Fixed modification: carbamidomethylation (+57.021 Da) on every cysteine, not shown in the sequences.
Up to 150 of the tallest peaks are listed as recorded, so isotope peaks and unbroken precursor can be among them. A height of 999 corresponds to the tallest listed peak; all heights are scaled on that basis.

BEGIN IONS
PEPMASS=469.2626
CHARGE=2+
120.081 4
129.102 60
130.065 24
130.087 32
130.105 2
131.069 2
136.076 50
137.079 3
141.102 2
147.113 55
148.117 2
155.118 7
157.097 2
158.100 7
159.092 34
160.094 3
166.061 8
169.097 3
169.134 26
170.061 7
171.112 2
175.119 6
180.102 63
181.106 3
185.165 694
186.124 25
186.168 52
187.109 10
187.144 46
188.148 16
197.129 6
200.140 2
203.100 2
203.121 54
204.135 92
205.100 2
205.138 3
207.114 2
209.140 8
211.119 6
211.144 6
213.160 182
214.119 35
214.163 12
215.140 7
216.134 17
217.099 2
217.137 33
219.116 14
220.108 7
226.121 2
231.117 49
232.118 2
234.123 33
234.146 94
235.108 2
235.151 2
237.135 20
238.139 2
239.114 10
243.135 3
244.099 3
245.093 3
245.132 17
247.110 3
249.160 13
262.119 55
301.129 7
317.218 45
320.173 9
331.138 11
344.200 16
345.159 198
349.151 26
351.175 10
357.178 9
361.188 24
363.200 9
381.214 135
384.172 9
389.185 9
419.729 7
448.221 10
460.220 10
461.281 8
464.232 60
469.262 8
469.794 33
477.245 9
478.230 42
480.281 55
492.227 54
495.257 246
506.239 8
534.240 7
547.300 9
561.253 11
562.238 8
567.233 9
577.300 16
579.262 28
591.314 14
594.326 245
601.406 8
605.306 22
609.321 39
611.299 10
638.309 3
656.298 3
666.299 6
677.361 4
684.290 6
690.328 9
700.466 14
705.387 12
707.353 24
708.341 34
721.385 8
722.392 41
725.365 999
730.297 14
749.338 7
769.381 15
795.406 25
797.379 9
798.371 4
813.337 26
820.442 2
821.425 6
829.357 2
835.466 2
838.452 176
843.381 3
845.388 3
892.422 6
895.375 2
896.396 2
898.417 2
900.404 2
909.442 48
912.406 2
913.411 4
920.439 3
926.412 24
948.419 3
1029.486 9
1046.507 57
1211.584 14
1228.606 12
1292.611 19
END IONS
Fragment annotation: y6 725.37 | a2 185.17 | y4 495.26 | y5 594.33 | internal MVN 345.16 | b2 213.16 | y7 838.45 | y3 381.21 | y2 234.15 | y1-H2O 129.10 | y1 147.11 | internal NF 262.12 | internal MVNF 492.23 | internal MV-CO 203.12 | a2 M+1 186.17 | internal MV 231.12 | y4-NH3 478.23 | internal VN 214.12 | y6-NH3 708.34 | internal NF-CO 234.12 | internal IM-CO 217.14 | y1-NH3 130.09 | internal NFS 349.15 | internal VN-CO 186.12 | internal VNF 361.19 | y6-H2O 707.35 | y2-H2O 216.13 | internal IM 245.13 | y5-NH3 577.30 | b3 344.20 | b2 M+1 214.16 | internal NFS-H2O 331.14 | internal VNFS 448.22 | y3-H2O 363.20 | y4-H2O 477.25 | p^2 469.26 | y7^2 419.73 | y7-NH3 821.43 | immonium F 120.08 | y1 M+1 148.12 | y2 M+1 235.15 | internal FS 235.11 | y1-H2O M+1 130.11 | internal MV M+1 232.12 | y7-H2O 820.44 | internal FS-CO 207.11 | internal FS-H2O 217.10
Assignment: VIMVNFSK
Assignment confidence: 99%
Chemical formula: C43H72N10O11S | Precursor mass error: +0.4 ppm | Share of listed intensity explained: 73% | Source protein: Uncharacterized protein LOC113499528 isoform X1 (LOC113499528, A0A7E5W6H9) | Organism: Trichoplusia ni

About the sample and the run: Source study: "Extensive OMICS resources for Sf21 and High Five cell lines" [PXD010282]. Organisms in this study: Spodoptera frugiperda and Trichoplusia ni. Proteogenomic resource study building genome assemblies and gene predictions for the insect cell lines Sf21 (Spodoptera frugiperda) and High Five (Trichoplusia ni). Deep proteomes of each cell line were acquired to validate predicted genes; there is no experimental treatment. Proteolytic enzyme: trypsin. Peaks come from MaxQuant's processed lists, in which most multiply charged fragments are given as 1+.